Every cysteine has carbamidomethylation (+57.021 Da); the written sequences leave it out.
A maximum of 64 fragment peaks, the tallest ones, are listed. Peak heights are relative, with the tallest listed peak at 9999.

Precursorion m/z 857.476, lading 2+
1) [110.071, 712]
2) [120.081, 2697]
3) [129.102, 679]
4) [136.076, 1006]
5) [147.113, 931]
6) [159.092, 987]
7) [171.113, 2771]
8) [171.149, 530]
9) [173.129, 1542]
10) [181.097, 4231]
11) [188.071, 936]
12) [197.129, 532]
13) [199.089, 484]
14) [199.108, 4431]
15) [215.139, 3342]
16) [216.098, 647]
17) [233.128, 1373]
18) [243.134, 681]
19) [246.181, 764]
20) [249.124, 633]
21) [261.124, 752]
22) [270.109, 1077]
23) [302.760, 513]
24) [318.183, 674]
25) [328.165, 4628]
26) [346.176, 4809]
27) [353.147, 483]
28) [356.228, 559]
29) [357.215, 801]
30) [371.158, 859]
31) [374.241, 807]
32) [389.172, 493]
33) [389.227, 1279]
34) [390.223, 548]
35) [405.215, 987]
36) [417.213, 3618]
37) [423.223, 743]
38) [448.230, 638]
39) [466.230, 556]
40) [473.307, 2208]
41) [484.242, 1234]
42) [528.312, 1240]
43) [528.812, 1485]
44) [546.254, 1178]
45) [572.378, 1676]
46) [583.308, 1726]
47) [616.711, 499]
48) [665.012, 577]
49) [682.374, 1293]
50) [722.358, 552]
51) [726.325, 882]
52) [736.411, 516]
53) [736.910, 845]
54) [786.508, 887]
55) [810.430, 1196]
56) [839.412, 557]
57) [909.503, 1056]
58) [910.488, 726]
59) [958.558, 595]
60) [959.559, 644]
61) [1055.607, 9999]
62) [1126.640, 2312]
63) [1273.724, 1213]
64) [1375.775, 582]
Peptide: EIPTFAPGDTIVVQVK [confident]
Modifications: none | Bond coverage: 11 of 15 | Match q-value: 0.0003 | Observed mass: 1712.937 Da | Order not shown by the fragments: E1-I2, P3-T4, G8-D9, T10-I11
Peak annotations: 120.081 [immonium F], 129.102 [y1-H2O], 147.113 [y1], 215.139 [a2], 243.134 [b2], 246.181 [y2], 270.109 [internal-PGD], 328.165 [internal-PTF-H2O], 346.176 [internal-PTF], 356.228 [y3-H2O], 357.215 [y3-NH3], 371.158 [internal-PGDT], 374.241 [y3], 417.213 [internal-PTFA], 423.223 [b4-H2O], 473.307 [y4], 484.242 [internal-PGDTI], 528.312 [y10++], 528.812 [y10++ 13C], 572.378 [y5], 583.308 [internal-PGDTIV], 736.411 [y14++], 736.910 [y14++ 13C], 786.508 [y7], 958.558 [y9], 959.559 [y9 13C], 1055.607 [y10], 1126.640 [y11], 1273.724 [y12]

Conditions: Proteolysis: trypsin.